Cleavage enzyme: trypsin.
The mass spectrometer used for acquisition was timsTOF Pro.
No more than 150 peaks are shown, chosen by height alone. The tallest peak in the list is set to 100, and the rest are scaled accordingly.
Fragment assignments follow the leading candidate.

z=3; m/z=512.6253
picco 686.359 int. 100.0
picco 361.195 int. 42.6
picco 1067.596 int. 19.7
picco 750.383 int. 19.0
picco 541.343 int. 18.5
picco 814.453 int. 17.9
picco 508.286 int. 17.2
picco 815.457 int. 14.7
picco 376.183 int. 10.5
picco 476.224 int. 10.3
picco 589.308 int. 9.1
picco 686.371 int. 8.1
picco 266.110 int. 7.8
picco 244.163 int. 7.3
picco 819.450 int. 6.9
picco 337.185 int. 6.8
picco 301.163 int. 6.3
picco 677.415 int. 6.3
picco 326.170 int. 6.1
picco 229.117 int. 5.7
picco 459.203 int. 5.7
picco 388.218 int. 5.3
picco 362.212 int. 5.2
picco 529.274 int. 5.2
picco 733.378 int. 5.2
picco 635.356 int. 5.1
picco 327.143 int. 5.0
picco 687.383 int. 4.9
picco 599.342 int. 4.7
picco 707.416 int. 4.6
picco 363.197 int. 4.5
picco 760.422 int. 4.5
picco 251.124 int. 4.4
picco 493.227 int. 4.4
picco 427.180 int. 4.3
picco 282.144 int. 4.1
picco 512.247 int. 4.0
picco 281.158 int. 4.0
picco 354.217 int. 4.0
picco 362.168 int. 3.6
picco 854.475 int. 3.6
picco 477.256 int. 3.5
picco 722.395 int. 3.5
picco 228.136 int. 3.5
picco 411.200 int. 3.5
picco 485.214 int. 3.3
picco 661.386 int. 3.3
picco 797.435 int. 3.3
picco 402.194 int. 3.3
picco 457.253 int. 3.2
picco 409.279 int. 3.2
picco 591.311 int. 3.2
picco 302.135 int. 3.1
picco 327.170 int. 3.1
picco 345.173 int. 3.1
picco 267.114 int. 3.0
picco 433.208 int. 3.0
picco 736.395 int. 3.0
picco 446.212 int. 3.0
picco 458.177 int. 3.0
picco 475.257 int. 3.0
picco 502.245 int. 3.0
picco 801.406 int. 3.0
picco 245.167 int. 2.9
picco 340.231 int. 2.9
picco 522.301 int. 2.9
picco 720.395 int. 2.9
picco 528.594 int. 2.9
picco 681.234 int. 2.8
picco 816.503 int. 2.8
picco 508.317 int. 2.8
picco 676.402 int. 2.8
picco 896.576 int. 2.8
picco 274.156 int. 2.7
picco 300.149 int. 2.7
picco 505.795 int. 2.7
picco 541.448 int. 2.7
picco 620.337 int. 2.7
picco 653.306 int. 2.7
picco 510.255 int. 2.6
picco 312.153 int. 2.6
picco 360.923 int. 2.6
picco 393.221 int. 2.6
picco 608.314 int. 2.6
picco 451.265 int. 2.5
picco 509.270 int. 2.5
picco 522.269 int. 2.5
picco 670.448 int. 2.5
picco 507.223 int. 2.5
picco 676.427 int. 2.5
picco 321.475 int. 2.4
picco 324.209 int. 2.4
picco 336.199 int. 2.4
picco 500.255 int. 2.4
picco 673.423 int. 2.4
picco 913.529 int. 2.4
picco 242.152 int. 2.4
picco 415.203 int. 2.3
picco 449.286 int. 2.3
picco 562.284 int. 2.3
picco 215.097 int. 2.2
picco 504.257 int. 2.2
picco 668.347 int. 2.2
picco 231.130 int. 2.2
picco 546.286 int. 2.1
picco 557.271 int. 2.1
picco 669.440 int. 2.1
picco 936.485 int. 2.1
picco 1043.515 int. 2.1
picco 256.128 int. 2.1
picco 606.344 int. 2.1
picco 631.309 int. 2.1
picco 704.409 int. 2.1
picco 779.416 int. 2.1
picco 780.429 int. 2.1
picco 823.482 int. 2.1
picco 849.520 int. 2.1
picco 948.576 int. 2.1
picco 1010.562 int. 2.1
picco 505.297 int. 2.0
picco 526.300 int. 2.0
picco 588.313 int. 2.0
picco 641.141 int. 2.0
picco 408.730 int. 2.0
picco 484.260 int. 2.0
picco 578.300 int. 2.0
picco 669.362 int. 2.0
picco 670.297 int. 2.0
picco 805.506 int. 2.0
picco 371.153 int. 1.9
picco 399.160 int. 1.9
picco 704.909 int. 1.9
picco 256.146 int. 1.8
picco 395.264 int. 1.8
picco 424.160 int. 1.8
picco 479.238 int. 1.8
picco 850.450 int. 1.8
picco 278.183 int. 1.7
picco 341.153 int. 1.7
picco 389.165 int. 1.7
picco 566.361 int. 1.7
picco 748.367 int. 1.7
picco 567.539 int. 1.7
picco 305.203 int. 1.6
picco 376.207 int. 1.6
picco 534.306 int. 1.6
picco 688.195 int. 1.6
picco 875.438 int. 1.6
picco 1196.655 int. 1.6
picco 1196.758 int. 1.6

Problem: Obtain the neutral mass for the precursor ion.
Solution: The value is 1534.854 Da, the product of (m/z − 1.00728) and 3.

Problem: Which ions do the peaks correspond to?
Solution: y2 (361.195), y3 (476.224), y4 (589.308), y5 (686.359), y6 (814.453), y7 (913.529), y8 (1010.562), y8^2+ (505.795), y9 (1067.596), y9^2+ (534.306), y12^2+ (704.409), b2 (228.136), b5 (526.300), y3-NH3 (459.203), y5-H2O (668.347), y6-NH3 (797.435), b4-H2O (451.265), b5-H2O (508.286), b5-NH3 (509.270), int. LD (229.117), int. PLD (326.170), int. PLDW (512.247), int. PLD isotope (327.170), y12^2+ isotope (704.909), y6 isotope (815.457)

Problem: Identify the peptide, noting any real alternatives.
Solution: QVLQGPVKPLDWR
Assignment confidence: confident
Apparently also in the isolation window: SSVDLFMPK, charge 2, m/z 512.26; its peaks: y2 (244.163), b4 (389.165), y5 (635.356), y6 (750.383), y8 (936.485)